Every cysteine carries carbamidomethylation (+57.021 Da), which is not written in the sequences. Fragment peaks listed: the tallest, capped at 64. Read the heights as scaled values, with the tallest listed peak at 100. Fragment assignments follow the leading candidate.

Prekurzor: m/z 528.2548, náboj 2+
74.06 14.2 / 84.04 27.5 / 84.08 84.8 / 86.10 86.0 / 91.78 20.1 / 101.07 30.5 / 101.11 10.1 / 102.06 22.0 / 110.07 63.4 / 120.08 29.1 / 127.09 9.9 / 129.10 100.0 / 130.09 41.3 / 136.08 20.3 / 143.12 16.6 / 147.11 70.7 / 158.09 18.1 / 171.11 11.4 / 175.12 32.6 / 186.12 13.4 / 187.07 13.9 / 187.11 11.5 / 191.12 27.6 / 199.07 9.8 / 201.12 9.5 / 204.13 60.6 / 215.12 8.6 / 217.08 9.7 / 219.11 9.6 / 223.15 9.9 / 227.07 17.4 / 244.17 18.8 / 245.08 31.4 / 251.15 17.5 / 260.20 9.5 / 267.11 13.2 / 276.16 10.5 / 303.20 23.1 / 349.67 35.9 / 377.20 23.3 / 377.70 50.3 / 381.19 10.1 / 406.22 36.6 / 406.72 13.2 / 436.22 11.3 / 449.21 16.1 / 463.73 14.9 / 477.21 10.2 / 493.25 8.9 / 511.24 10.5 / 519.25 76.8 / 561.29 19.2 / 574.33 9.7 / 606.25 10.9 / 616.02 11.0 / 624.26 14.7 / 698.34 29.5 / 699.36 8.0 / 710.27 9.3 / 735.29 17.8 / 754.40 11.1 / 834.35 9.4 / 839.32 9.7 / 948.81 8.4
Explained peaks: y_1 +K = 147.11, y_2 +G = 204.13, y_3 +V = 303.20, y_5 +EE = 561.29, y_6 +H = 698.34, y_6++ = 349.67, y_7++ +L = 406.22, y_8++ +D = 463.73, b_2 +ED = 245.08, b_5 +LHE = 624.26, y_1-H2O = 129.10, y_1-NH3 = 130.09, y_2-H2O = 186.12, y_2-NH3 = 187.11, b_2-H2O = 227.07, b_4-H2O = 477.21, b_5-H2O = 606.25, b_6-H2O = 735.29, a_1 = 102.06, a_2 = 217.08, int LH-CO = 223.15, int LH = 251.15, E-H2O immonium = 84.04, K-NH3 immonium = 84.08, L/I immonium = 86.10, K immonium = 101.11, H immonium = 110.07
What it could be:
#1 EDLHEEVGK (confidence 0.99)
Modified residues: none
Elemental formula: C44H70N12O18
Theoretical neutral mass: 1054.4931 Da
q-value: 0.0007
Protein: High mobility group nucleosome-binding domain-containing protein 5 (Hmgn5, Q9JL35)
Protein positions: 246-254
Protein's organism: Mus musculus
Precursor neutral mass: 1054.495 Da

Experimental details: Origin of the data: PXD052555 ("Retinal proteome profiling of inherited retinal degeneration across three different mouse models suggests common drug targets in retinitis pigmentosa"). The sample is from Mus musculus. Sample details: material: retina; genotype: wild type; health: healthy; time: postnatal day 38; setting: dark rearing to postnatal day 28, then cyclic light rearing for 9 days; sex: female. Proteolytic enzyme: trypsin. Spectra were acquired by HCD fragmentation; the instrument was Q Exactive.